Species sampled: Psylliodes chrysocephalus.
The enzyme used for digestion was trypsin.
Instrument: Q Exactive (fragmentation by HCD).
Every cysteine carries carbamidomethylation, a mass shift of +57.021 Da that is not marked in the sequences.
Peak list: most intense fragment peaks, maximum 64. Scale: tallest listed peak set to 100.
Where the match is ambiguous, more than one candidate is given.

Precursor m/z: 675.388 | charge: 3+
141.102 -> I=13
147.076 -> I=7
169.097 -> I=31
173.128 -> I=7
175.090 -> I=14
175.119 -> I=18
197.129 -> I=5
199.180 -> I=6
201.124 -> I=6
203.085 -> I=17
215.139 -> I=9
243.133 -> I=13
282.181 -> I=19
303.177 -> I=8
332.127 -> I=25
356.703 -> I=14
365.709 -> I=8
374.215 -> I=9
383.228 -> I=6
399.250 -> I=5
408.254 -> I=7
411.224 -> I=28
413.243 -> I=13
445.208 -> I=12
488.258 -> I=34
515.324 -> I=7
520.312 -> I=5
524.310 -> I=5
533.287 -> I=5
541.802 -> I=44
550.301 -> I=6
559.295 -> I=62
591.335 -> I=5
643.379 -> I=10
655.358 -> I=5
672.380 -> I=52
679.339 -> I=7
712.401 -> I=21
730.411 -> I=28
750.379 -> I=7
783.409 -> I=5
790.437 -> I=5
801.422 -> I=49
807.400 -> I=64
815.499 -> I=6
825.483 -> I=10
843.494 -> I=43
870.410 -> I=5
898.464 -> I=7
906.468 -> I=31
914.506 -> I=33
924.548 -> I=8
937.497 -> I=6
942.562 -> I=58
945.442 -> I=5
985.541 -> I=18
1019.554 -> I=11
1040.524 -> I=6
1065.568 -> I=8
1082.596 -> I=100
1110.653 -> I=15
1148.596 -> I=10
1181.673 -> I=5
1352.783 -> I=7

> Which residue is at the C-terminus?
The residue is arginine (R).

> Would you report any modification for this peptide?
No modifications to list.

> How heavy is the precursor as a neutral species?
2023.142 Da [(m/z − 1.00728) × 3].

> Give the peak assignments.
y1 +R = 175.119 | y2 +Q = 303.177 | y3 +A = 374.215 | y4 +N = 488.258 | y5 +A = 559.295 | y6 +L = 672.380 | y7 +E = 801.422 | y8 +L = 914.506 | y9 +A = 985.541 | y10 +P = 1082.596 | y10²⁺ = 541.802 | y11 +V = 1181.673 | y11²⁺ = 591.335 | b5 = 515.324 | b6 +Q = 643.379 | b7 +S = 730.411 | b7²⁺ = 365.709 | b8 +I = 843.494 | b9 +V = 942.562 | b10²⁺ +P = 520.312 | b11 +A = 1110.653 | b13 +LE = 1352.783 | y6-NH3 = 655.358 | y7-H2O = 783.409 | y10-NH3 = 1065.568 | y10-NH3²⁺ = 533.287 | b7-H2O = 712.401 | b7-H2O²⁺ = 356.703 | b8-H2O = 825.483 | b8-H2O²⁺ = 413.243 | b9-H2O = 924.548 | a8 = 815.499 | int PA-CO = 141.102 | int PA = 169.097 | int IS-CO = 173.128 | int VP = 197.129 | int IS = 201.124 | int LE-CO = 215.139 | int LE = 243.133 | int PAL = 282.181 | int PALE = 411.224 | int PALEL = 524.310

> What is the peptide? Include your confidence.
  KISSVQSIVPALELANAQR (99%)

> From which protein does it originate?
Heat shock protein 60 (PSYICH_LOCUS5793, A0A9P0CME0), residues 250 to 268.